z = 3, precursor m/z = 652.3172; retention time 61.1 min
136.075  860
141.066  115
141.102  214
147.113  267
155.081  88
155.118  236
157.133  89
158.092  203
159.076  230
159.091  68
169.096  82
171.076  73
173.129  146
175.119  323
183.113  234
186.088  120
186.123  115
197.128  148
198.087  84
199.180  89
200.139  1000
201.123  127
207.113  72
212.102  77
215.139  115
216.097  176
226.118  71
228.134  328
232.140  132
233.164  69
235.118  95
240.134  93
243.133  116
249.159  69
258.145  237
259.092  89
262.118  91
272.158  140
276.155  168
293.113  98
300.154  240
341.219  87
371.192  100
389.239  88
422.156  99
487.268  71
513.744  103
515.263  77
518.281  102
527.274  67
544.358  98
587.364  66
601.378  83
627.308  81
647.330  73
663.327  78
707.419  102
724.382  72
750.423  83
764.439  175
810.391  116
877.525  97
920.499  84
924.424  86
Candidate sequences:
- NILE[Carbamidomethyl]AAFNTNYEEIEK, probability 85%
Mods: carbamidomethylation on E4
Chemical formula: C86H131N21O31
Matched intensity: 39%
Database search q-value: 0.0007
Order not shown by the fragments: N1-I2, A5-T9
Peak identities:
| m/z | ion |
|---|---|
| 200.139 | a2 |
| 136.075 | imm(Y) |
| 228.134 | b2 |
| 147.113 | y1 |
| 258.145 | y2-H2O |
| 276.155 | y2 |
| 810.391 | y6 |
| 518.281 | y4 |
| 371.192 | LE[Carbamidomethyl]A internal |
| 422.156 | YEE internal |
| 389.239 | y3 |
| 341.219 | b3 |
| 924.424 | y7 |
| 647.330 | y5 |
| 527.274 | b4 |

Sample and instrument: Digest: trypsin. These are HCD spectra.